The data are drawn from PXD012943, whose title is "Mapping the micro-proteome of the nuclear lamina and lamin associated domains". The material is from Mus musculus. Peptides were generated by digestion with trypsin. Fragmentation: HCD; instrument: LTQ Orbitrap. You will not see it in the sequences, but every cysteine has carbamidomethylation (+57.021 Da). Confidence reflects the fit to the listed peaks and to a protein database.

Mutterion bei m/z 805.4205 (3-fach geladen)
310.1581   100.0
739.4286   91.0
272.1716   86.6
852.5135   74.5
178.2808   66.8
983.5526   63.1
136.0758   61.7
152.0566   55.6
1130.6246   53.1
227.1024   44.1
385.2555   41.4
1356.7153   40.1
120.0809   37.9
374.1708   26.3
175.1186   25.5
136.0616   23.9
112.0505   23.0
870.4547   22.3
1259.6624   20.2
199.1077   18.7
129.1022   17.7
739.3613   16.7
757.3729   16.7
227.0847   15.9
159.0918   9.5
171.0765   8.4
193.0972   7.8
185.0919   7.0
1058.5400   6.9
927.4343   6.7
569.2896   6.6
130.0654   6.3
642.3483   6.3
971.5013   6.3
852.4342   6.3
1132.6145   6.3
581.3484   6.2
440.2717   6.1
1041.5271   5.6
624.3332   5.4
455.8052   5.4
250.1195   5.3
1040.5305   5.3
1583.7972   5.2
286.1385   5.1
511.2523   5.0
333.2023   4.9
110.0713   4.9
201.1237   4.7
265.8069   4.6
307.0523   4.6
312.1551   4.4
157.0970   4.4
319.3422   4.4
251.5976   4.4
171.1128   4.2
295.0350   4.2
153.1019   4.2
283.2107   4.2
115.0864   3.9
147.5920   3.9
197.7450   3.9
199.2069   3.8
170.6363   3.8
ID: EGVKDIDITSPEFMIK[+226.0776]IPR, probable, 90%
Share of listed intensity explained: 61%
Taxon: Mus musculus
Observed mass: 2413.240 Da
Residues whose order the peaks leave open: E1-V3, K4-I6
Ions assigned: y4 (739.4286), y2 (272.1716), y5 (852.5135), y6 (983.5526), y7 (1130.6246), PE internal (227.1024), y3 (385.2555), y9 (1356.7153), imm(F) (120.0809), PEF internal (374.1708), y1 (175.1186), b8 (870.4547), y8 (1259.6624), b4-NH3^2 (199.1077), GV-CO internal (129.1022), b7-H2O (739.3613), b7 (757.3729), SP internal (185.0919), b10 (1058.5400), b11-H2O^2 (569.2896), b6 (642.3483), b9 (971.5013), IK[+226.0776]I internal (581.3484), b10-H2O iso1 (1041.5271), b6-H2O (624.3332), b10-H2O (1040.5305), b3 (286.1385), b5-H2O (511.2523), GV internal (157.0970)